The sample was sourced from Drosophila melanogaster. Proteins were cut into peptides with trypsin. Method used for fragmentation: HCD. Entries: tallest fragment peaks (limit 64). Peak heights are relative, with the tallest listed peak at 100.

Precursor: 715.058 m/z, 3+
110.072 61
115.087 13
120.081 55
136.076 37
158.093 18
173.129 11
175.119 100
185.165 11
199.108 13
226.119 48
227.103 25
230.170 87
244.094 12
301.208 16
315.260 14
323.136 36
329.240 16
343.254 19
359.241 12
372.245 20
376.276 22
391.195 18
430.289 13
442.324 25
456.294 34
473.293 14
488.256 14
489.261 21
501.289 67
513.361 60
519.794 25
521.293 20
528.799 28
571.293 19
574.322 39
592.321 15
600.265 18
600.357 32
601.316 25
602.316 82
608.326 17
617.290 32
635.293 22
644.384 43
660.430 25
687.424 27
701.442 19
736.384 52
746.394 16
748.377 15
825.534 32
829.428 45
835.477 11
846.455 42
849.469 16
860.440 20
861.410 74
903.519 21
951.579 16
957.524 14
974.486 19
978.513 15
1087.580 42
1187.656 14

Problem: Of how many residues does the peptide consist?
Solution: Number of residues: 17.

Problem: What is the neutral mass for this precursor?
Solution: It is 2142.152 Da, since (m/z − 1.00728) × 3 gives that value.

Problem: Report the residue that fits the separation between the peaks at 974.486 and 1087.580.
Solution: The residue matching the gap of 113.094 is leucine or isoleucine (L/I), residue mass 113.084.

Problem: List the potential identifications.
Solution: AAEVDNK(+229.16)VILPFPETDR (99%)

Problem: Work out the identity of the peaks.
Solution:
175.12: y1
230.17: intact tag
861.41: y7
120.08: immonium F
1087.58: y9
617.29: y5
528.80: b8++
519.79: b8-H2O++
974.49: y8
391.20: y3
600.27: b6
158.09: y1-NH3
957.52: b7
115.09: a2